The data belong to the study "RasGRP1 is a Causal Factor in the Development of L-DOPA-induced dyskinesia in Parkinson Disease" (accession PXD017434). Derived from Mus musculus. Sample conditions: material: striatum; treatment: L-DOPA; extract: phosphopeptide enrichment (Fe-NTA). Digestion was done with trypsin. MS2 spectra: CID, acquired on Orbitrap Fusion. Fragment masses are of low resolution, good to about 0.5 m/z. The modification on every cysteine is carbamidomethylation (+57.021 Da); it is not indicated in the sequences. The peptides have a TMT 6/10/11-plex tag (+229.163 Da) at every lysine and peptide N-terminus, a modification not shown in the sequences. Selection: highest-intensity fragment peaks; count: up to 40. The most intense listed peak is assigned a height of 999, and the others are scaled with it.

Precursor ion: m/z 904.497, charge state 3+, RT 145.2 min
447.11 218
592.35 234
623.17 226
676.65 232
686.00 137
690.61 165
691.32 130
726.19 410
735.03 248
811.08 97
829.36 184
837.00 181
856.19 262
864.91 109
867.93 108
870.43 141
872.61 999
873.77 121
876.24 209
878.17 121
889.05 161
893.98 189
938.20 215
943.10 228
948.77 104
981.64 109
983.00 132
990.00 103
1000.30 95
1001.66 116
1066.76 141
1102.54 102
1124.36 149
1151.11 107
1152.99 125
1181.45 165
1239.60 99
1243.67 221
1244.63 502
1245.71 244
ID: KSQS[Phospho]VDITAPGFNPLGGAGK
How sure: 30%
Next best: KS[Phospho]QSVDITAPGFNPLGGAGK 20%; KSQSVDIT[Phospho]APGFNPLGGAGK 10%
Measured neutral mass: 2710.469 Da
Marked peaks under the best match: 592.35 -> b_6(2+); 686.00 -> b_9-H3PO4(2+); 1243.67 -> y_11